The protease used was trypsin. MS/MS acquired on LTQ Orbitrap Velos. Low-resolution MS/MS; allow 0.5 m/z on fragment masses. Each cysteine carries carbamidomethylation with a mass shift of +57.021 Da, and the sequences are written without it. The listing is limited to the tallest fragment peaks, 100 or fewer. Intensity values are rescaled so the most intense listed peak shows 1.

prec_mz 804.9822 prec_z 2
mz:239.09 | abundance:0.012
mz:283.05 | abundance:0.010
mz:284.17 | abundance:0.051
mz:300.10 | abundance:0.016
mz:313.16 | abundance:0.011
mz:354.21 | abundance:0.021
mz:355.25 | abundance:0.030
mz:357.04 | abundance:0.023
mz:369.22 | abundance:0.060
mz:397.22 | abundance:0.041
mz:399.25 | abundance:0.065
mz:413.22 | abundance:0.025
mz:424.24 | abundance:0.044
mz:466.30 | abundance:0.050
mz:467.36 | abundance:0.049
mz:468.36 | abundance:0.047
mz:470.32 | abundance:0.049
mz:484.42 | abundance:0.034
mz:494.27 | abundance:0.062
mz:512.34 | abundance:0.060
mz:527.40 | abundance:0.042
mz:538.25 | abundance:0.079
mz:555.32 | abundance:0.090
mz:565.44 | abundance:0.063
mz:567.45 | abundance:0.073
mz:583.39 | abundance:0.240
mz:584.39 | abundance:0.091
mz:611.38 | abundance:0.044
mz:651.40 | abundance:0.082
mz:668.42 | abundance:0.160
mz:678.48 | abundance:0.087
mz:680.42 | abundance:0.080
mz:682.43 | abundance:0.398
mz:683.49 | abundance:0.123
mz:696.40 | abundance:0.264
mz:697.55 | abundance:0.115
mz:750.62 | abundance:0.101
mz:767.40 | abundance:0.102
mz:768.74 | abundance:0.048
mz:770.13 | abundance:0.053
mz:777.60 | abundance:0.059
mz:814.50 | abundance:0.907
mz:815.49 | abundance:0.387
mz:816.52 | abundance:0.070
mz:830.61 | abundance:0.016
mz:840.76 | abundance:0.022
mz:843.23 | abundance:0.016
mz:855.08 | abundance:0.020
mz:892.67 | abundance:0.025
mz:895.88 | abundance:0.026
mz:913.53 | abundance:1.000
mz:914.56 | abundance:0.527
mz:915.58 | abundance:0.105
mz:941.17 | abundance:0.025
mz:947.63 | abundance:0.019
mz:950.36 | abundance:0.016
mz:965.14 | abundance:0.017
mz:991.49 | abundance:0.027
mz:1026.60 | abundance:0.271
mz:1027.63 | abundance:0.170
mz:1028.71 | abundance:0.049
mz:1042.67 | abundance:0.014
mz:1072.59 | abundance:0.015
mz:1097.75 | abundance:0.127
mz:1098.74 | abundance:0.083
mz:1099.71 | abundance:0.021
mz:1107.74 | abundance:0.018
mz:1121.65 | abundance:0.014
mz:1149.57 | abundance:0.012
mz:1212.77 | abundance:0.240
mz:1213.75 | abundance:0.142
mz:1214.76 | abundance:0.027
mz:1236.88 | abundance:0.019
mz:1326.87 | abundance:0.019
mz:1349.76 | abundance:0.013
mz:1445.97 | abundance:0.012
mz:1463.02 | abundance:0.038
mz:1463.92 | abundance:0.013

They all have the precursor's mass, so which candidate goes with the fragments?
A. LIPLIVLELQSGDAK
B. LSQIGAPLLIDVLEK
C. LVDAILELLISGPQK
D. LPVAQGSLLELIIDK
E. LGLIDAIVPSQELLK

The answer is E, LGLIDAIVPSQELLK. Matched b and y ions stand at 2 for A, 3 for B, 5 for C, 3 for D and 15 for E.

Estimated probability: 99%
Assignments:
284.17	b3
355.25	y3-H2O
369.22	a4
397.22	b4
494.27	b5-H2O
512.34	b5
555.32	a6
565.44	b6-H2O
583.39	b6
584.39	b6 M+1
668.42	a7
678.48	b7-H2O
696.40	b7
697.55	b7 M+1
777.60	b8-H2O
814.50	y7
815.49	y7 M+1
892.67	b9
913.53	y8
914.56	y8 M+1
1026.60	y9
1027.63	y9 M+1
1097.75	y10
1098.74	y10 M+1
1107.74	b11
1212.77	y11
1213.75	y11 M+1
1349.76	b13
1463.02	b14
1463.92	b14 M+1